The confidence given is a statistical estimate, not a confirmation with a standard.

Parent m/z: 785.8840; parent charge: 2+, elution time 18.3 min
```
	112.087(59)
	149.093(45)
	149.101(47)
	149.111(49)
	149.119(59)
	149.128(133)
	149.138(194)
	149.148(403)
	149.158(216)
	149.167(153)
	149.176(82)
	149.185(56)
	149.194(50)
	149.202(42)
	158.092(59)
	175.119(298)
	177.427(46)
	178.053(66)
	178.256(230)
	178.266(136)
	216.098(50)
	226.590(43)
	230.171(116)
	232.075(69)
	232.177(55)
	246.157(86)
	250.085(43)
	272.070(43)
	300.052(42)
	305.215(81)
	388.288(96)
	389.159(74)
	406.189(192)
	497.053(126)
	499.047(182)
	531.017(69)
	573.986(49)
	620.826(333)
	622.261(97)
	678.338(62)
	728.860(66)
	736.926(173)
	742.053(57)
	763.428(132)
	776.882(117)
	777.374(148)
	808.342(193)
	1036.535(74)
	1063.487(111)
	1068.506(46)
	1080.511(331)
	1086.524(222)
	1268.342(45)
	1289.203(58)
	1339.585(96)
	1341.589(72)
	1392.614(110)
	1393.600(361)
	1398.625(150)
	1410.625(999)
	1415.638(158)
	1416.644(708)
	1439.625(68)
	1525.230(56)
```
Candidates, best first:
1) NTDK(tmtpro)WSEC(cam)AR | very high
Mods: a TMTpro tag on K4 and carbamidomethylation on C8
Precursor error: +0.3 ppm
Backbone bonds with an ion: 9 of 9
Peak labels:
112.087  immonium R-NH3
158.092  y1-NH3
175.119  y1
216.098  b2
246.157  y2
305.215  cleaved tag
389.159  y3-NH3
406.189  y3
620.826  y7²⁺
622.261  y5
678.338  y8²⁺
728.860  y9²⁺
763.428  b4
776.882  precursor-H2O²⁺
777.374  precursor-NH3²⁺
808.342  y6
1036.535  b6

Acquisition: This one is from Mus musculus. The sample: material: heart. Enzymatic digestion was performed using trypsin. MS2 spectra: HCD, acquired on Orbitrap Fusion Lumos.